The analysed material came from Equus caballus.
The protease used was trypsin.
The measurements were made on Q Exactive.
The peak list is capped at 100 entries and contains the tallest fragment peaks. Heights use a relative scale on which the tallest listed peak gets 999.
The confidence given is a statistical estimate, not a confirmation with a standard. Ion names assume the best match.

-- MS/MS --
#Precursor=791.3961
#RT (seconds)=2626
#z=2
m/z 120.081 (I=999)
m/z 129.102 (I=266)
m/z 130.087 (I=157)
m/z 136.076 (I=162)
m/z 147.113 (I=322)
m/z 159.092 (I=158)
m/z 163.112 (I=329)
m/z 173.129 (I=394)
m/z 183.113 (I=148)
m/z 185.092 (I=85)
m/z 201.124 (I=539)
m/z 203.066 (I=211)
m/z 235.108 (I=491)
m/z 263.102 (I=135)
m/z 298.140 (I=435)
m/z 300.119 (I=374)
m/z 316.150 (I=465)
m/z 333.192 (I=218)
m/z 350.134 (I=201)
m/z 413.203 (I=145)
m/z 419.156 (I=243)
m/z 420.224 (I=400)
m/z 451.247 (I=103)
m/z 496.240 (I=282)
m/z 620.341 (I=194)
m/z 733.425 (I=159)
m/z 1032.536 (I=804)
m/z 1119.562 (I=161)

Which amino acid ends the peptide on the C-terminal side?
Lysine, written K.

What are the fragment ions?
120.081 → imm(F)
129.102 → y1-H2O
130.087 → y1-NH3
147.113 → y1
159.092 → imm(W)
173.129 → a2
183.113 → b2-H2O
185.092 → internal SP
201.124 → b2
203.066 → internal SD
235.108 → internal FS
263.102 → internal DF
298.140 → b3-H2O
300.119 → internal PSD
316.150 → b3
333.192 → y2
350.134 → internal SDF
413.203 → internal PSDL
420.224 → y3
620.341 → y5
733.425 → y6
1032.536 → y9
1119.562 → y10

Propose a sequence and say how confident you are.
* ISDFSPSDLTVSWK - 99%

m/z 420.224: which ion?
mz=420.224; ion=y3; description=the last 3 residues (SWK), charge 1+

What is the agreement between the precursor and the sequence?
The error is +3.4 ppm relative to the theoretical m/z of 791.3934.

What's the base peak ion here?
The signal at m/z 120.081 corresponds to imm(F), namely the immonium ion of phenylalanine.

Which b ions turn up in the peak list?
b2 and b3.